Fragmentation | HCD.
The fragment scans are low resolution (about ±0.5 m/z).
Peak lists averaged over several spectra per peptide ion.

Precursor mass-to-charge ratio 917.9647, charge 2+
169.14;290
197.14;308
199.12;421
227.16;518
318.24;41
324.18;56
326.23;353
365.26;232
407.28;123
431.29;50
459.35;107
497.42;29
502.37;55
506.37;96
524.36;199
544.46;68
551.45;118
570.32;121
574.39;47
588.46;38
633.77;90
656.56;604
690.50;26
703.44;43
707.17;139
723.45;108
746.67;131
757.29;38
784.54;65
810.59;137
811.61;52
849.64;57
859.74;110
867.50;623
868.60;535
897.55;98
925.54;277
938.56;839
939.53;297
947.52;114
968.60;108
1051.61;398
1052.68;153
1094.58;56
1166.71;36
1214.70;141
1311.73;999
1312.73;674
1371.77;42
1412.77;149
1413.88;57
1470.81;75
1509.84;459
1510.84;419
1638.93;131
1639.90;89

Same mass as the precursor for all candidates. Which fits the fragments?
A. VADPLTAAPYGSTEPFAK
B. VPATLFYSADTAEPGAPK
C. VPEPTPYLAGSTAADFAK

Option C.

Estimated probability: 99%
Annotation: {"1311.73": "y13+", "938.56": "y10+", "1312.73": "y13+ M+1", "867.50": "y9+", "656.56": "y13++", "1509.84": "y15+", "1510.84": "y15+ M+1", "1051.61": "y11+", "326.23": "b3+", "197.14": "b2+", "939.53": "y10+ M+1", "169.14": "a2+", "365.26": "y3+", "524.36": "b5+", "1052.68": "y11+ M+1", "1412.77": "y14+", "1214.70": "y12+", "707.17": "y14++", "810.59": "y8+", "746.67": "y15-H2O++", "1638.93": "y16+", "551.45": "y5+", "859.74": "y17-H2O++", "968.60": "b9+", "723.45": "y7+", "897.55": "b8+", "506.37": "b5-H2O+", "1639.90": "y16+ M+1", "1470.81": "b15+", "784.54": "b7+", "1413.88": "y14+ M+1", "1094.58": "b11-H2O+", "811.61": "y8+ M+1"}